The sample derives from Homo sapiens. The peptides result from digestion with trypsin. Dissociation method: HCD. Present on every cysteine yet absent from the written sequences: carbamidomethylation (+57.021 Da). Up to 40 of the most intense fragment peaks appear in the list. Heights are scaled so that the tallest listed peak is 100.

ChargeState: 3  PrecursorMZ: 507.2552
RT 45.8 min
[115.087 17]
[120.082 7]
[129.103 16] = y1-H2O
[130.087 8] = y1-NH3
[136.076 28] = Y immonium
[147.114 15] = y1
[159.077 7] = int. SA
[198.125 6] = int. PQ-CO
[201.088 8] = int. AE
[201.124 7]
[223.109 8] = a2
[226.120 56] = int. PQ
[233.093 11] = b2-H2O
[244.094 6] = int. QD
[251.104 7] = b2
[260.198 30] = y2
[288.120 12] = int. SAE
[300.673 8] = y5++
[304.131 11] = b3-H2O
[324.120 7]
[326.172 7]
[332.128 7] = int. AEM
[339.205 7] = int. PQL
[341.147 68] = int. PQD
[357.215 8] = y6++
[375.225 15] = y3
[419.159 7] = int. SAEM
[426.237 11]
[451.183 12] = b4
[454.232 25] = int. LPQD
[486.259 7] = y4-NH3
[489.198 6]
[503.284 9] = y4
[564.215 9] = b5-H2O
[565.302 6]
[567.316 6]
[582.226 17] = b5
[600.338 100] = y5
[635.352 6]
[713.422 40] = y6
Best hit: YSAEMPQLPQDLK
P(correct): 0.99
Precursor error: +3.2 ppm | Explained intensity: 88% | Cleavages seen: 9 of 12 | Protein match: DNA polymerase alpha catalytic subunit (POLA1, P09884) | Organism: Homo sapiens | Measured neutral mass: 1518.744 Da | Order not fixed by the main ion series: Y1-S2, A3-E4, P6-Q7